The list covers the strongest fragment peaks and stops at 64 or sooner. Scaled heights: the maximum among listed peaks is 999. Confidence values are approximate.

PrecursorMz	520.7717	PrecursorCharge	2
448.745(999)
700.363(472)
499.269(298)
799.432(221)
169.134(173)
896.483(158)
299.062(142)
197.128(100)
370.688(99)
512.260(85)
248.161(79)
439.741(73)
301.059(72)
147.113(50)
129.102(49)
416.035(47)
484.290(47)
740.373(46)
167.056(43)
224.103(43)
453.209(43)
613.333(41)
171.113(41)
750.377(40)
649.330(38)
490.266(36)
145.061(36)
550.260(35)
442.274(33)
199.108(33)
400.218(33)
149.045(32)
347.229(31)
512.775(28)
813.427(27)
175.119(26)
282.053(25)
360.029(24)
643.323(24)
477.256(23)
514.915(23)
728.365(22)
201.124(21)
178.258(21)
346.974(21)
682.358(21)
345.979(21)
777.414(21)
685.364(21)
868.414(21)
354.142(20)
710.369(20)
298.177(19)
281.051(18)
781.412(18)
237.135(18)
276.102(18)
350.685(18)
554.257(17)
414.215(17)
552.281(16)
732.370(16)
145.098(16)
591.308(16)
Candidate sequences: {"(+43.01)-TPVSEHVTK": "probable"}
Modified residues: carbamylation on the N-terminus; Calculated mass: 1039.5298 Da; Protein: Albumin (Alb, P07724); Species: Mus musculus
Peak labels: 448.745 (y8^2) | 700.363 (y6) | 799.432 (y7) | 169.134 (int PV-28) | 896.483 (y8) | 197.128 (int PV) | 512.260 (precursor-17^2) | 248.161 (y2) | 439.741 (y8-18^2) | 147.113 (y1) | 129.102 (y1-18) | 484.290 (y4) | 224.103 (b2-18) | 453.209 (int VSEH) | 613.333 (y5) | 649.330 (int PVSEHV) | 145.061 (b1) | 550.260 (int PVSEH) | 400.218 (y7^2) | 347.229 (y3) | 201.124 (int VT) | 682.358 (y6-18) | 354.142 (int SEH) | 237.135 (int HV) | 350.685 (y6^2)

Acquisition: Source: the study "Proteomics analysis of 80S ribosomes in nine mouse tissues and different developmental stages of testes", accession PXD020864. The origin of the sample is Mus musculus. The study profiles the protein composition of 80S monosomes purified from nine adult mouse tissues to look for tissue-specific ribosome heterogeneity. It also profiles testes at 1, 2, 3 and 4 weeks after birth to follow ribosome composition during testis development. Proteins were subjected to digestion with trypsin. Data were collected with HCD fragmentation on Orbitrap Fusion Lumos.